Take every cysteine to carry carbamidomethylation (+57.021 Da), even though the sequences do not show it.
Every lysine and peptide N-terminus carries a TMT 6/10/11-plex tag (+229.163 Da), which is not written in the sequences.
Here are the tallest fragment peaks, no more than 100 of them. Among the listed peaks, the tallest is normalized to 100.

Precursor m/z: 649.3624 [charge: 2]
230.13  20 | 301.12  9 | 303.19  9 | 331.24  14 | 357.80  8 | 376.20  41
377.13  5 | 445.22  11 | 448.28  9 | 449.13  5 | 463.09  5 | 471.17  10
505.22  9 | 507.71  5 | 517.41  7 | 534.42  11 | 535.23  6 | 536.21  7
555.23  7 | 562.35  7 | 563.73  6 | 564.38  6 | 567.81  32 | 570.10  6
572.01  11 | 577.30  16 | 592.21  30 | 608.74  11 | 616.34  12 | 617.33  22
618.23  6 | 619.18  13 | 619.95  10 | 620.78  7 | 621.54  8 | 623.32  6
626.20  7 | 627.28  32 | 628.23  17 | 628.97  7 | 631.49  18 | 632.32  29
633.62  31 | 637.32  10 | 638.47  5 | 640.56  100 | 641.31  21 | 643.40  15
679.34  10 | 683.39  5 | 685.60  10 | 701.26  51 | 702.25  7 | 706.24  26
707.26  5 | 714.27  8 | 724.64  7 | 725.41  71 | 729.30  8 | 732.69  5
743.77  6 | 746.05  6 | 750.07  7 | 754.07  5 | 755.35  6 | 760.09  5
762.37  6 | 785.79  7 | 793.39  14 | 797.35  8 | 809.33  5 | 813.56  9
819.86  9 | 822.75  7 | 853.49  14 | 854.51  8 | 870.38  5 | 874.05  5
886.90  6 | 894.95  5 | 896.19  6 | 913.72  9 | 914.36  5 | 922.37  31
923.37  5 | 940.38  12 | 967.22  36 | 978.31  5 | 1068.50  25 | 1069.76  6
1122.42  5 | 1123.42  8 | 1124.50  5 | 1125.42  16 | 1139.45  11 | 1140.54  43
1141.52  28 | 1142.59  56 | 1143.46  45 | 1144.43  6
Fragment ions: 376.20 -> y1 +K, 505.22 -> y2 +E, 619.18 -> y3 +N, 706.24 -> y4 +S, 853.49 -> y5 +F, 967.22 -> y6 +N, 331.24 -> b1 +T, 445.22 -> b2 +N, 592.21 -> b3 +F, 679.34 -> b4 +S, 793.39 -> b5 +N, 922.37 -> b6 +E, 303.19 -> a1, 640.56 -> parent-H2O 2+, 377.13 -> y1 iso1, 707.26 -> y4 iso1, 854.51 -> y5 iso1, 923.37 -> b6 iso1
Proposed sequence: TNFSNEK
Posterior probability: 80%
Lower-ranked matches: other, probability 20%
Measured neutral mass: 1296.710 Da

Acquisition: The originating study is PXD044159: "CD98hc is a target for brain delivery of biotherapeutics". Sampled organism(s): Homo sapiens. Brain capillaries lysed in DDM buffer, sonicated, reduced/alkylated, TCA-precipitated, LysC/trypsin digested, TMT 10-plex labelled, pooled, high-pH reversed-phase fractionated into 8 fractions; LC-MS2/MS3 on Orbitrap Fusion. The peptides result from digestion with trypsin. Run on Orbitrap Fusion, fragmented with CID. Fragment masses are of low resolution, good to about 0.5 m/z.